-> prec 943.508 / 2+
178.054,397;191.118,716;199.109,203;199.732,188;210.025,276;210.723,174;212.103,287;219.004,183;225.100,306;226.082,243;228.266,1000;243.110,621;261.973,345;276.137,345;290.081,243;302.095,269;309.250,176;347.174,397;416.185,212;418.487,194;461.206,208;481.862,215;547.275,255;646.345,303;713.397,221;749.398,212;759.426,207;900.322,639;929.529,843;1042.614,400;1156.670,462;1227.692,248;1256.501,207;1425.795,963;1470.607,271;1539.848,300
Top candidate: AFQNPTANLGLIVEEAAK
Posterior probability: 0.99
Molecular formula: C84H136N22O27
Calculated monoisotopic mass: 1884.9945 Da
Share of listed intensity explained: 55%
Bond coverage: 9 of 17
Order not fixed by the main ion series: A1-Q3, P5-T6, G10-L11, E14-K18
Fragment matches: y(14) (1425.795), y(9) (929.529), a(2) (191.118), int. QN (243.110), y(11) (1156.670), y(10) (1042.614), b(3) (347.174), int. FQ (276.137), y(6) (646.345), y(15) (1539.848), int. NP (212.103), y(5) (547.275), y(12) (1227.692), y(14)²⁺ (713.397), b(4) (461.206), y(7) (759.426), int. PT (199.109)

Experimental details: Derived from Temnothorax nylanderi. The digestion used trypsin. These are HCD spectra acquired on Q Exactive HF.